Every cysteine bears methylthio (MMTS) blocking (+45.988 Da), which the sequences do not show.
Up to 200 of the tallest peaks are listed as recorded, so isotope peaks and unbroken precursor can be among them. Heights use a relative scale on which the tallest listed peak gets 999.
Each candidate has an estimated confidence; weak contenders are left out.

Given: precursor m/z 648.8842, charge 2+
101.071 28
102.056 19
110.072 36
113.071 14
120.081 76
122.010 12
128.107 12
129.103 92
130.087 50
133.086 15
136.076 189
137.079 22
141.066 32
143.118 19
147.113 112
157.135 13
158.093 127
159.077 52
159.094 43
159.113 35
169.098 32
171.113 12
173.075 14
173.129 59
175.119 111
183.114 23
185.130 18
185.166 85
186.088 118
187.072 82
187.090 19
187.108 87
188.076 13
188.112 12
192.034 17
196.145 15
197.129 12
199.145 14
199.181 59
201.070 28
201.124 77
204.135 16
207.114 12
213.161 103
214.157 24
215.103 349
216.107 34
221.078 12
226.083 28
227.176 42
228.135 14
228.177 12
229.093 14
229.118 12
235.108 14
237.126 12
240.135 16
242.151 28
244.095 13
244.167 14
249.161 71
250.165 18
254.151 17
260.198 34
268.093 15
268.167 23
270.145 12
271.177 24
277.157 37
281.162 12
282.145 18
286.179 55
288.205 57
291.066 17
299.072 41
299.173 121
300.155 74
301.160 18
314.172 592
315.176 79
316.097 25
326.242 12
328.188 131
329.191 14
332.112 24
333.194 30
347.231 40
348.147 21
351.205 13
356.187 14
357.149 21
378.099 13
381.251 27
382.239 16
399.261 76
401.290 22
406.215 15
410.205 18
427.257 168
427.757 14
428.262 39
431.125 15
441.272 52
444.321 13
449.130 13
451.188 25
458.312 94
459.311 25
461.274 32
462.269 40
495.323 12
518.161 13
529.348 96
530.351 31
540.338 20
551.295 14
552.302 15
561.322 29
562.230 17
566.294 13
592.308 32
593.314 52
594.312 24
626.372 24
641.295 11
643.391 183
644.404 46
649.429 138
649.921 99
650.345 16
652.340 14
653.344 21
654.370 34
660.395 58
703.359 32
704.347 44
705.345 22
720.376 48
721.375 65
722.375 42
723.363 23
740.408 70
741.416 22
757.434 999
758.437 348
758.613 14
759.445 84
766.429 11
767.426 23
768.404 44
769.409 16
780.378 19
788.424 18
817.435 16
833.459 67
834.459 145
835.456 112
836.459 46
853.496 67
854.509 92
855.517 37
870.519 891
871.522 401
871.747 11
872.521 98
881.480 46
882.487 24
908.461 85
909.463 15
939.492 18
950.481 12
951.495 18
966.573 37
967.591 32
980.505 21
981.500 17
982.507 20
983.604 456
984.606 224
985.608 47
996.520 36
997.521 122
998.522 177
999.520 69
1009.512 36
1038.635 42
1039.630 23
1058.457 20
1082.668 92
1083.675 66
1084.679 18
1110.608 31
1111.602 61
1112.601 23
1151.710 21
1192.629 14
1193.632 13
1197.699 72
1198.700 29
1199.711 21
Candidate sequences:
#1 VDVLINNAGILR [firm, 99%]
Calculated mass: 1295.7561 Da
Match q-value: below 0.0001
Protein's organism: Saccharomyces cerevisiae
Observed mass: 1295.754 Da
Residues whose order the peaks leave open: none
Peak labels: 757.43 = y7, 870.52 = y8, 314.17 = b3, 983.60 = y9, 871.52 = y8 isotope, 215.10 = b2, 758.44 = y7 isotope, 984.61 = y9 isotope, 643.39 = y6, 427.26 = b4, 328.19 = int. DVL, 158.09 = y1-NH3, 186.09 = int. NA, 175.12 = y1, 213.16 = int. VL, 872.52 = y8 2nd isotope, 529.35 = y5, 458.31 = y4, 1082.67 = y10, 187.11 = a2, 185.17 = int. VL-CO, 759.45 = y7 2nd isotope, 315.18 = b3 isotope, 399.26 = a4, 1197.70 = y11, 740.41 = y7-NH3, 853.50 = y8-NH3, 1083.68 = y10 isotope, 199.18 = int. LI-CO, 288.21 = y2, 286.18 = a3, 441.27 = int. DVLI, 985.61 = y9 2nd isotope, 227.18 = int. LI, 428.26 = b4 isotope, 966.57 = y9-NH3, 216.11 = b2 isotope, 530.35 = y5 isotope, 1198.70 = y11 isotope, 242.15 = int. AGI, 459.31 = y4 isotope, 271.18 = y2-NH3, 741.42 = y7-NH3 isotope, 401.29 = y3, 1199.71 = y11 2nd isotope, 540.34 = b5, 187.09 = int. NA isotope, 143.12 = int. GI-CO, 1084.68 = y10 2nd isotope, 228.14 = int. IN, 229.09 = int. NN, 329.19 = int. DVL isotope, 188.11 = a2 isotope, 228.18 = int. LI isotope, 326.24 = int. VLI, 171.11 = int. GI
Probably co-isolated: RIATIALDIALK [z=2] - 147.11 = y1, 260.20 = y2, 444.32 = y4, 854.51 = b8, 967.59 = b9, 1038.64 = b10

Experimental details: The sample was taken from Saccharomyces cerevisiae. Sample conditions: material: mitochondria; method: Orbitrap Exploris 480, DDA positive mode. Proteolytic enzyme: trypsin.